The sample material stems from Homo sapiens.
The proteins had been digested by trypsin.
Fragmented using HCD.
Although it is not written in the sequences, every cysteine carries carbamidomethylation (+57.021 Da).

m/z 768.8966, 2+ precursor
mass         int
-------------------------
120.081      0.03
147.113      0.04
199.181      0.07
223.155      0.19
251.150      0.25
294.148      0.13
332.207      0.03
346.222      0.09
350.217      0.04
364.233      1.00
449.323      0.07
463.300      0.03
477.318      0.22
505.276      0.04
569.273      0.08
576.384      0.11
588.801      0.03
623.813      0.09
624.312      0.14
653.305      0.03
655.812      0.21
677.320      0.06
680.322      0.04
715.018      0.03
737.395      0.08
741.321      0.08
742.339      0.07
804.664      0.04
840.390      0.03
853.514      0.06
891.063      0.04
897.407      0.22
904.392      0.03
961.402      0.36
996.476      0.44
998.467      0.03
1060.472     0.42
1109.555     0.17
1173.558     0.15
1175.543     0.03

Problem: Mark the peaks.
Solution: 120.081: imm. F, 147.113: y1, 199.181: a2, 223.155: int(LH-CO), 251.150: int(LH), 294.148: y2, 346.222: b3-H2O, 350.217: int(HIV), 364.233: b3, 449.323: a4, 463.300: int(LHIV), 477.318: b4, 505.276: y4-CH4SO, 569.273: y4, 576.384: b5, 623.813: y11-CH4SO²⁺, 655.812: y11²⁺, 677.320: y6-CH4SO, 741.321: y6, 840.390: y7-CH4SO, 897.407: y8-CH4SO, 904.392: y7, 961.402: y8, 996.476: y9-CH4SO, 1060.472: y9, 1109.555: y10-CH4SO, 1173.558: y10

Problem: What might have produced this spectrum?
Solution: LLHIVGYGDFQM[+15.9949]K, very strong, 99%

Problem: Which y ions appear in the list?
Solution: y1, y2, y4, y6, y7, y8, y9, y10 and y11.

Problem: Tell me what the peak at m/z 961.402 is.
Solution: Peak at m/z 961.402, assigned y8: the last 8 residues (GYGDFQMK), charge 1+.

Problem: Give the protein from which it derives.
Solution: Pre-rRNA-processing protein TSR1 homolog (TSR1, Q2NL82), residues 288 to 300.

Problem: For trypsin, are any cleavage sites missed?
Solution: None.